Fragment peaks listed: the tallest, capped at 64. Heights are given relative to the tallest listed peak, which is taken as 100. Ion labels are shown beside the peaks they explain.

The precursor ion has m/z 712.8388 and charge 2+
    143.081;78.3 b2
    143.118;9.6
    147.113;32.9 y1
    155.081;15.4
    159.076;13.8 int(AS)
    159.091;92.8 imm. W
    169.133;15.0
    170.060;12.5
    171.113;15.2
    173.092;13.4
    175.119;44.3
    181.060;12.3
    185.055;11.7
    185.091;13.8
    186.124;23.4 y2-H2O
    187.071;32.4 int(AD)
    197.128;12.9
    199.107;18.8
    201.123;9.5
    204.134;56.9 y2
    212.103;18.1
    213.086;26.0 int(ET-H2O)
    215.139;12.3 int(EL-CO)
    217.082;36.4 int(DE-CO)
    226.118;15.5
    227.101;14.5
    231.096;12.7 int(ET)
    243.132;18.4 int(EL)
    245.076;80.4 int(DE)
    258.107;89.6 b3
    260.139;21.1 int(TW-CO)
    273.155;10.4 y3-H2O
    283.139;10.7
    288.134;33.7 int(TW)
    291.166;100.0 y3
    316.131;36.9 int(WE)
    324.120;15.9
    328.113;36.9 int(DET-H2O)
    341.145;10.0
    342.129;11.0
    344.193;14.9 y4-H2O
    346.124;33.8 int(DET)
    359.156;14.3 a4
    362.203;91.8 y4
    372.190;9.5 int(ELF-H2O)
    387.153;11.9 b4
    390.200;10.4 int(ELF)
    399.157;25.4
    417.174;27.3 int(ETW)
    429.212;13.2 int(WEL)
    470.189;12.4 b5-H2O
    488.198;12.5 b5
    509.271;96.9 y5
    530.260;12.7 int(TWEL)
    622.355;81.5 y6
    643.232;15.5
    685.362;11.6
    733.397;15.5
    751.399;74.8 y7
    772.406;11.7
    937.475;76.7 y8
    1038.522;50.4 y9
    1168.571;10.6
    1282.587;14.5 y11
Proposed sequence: AADETWELFASGK
Estimated confidence: 99%
Lower-ranked matches: none close
Theoretical neutral mass: 1423.6620 Da
Mass error: +0.8 ppm
Explained intensity: 79%
Source protein: Transthyretin (TTR, F6UL68)
Residues: 56-68
Residues the ladder does not order: none

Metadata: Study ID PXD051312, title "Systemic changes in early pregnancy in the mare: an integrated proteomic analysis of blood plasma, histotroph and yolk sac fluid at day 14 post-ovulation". Sample origin: Equus caballus. Digestion was done with trypsin. The peptide ions were fragmented by HCD.